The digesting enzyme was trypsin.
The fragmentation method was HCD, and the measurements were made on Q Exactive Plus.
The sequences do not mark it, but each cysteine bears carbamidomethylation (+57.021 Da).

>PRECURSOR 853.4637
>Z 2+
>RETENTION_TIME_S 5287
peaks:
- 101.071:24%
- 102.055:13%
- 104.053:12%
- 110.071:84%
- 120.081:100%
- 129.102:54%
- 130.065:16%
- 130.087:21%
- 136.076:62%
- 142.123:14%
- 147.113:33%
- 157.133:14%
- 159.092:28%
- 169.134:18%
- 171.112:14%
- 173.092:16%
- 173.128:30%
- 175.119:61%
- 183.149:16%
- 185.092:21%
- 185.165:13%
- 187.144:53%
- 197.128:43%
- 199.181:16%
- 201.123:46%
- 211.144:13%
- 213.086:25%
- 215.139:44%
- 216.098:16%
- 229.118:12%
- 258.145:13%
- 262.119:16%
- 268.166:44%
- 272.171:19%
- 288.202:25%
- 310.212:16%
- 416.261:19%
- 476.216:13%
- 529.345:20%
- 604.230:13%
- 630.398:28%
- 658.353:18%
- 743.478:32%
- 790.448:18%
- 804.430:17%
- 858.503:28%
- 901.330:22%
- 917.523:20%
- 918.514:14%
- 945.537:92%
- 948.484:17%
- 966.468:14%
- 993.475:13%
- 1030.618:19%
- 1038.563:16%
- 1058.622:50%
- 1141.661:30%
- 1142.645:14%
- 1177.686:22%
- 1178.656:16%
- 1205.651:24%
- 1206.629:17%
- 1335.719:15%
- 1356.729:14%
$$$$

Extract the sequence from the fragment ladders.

Precursor: m/z 853.4637; charge: 2+; neutral mass: 1704.913 Da.

y ions read from the C-terminal end; the starting point is water plus a proton (19.018):
y1 175.119: +156.101 = R
y2 288.202: +113.083 = L/I
y3 416.261: +128.059 = Q
y4 529.345: +113.084 = L/I
y5 630.398: +101.053 = T
y6 743.478: +113.080 = L/I
y7 858.503: +115.025 = D
y8 945.537: +87.034 = S
y9 1058.622: +113.085 = L/I
y10 1205.651: +147.029 = M(+15.99)
Subtracting the last y ion from MH+: 500.27 = a gap (residues unknown)

Result: <500.27>M[+15.9949]LSDLTLQLR, incomplete where a mass is shown. L = Leu or Ile.

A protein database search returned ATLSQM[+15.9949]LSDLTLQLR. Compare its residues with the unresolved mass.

Gap 500.27 -> ATLSQ (500.259)
Its calculated mass is 1704.908 Da, and the precursor gives 1704.913.

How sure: very high
Explained peaks: y1 175.119, y2 288.202, y3 416.261, y4 529.345, y5 630.398, y6 743.478, y7 858.503, y8 945.537, y9 1058.622, y10 1205.651, b2 173.092, y10-64 1141.661, y11-18(2+) 658.353, b3-18 268.166, int LSQM[+15.9949] 476.216, immonium Q 101.071, immonium M 104.053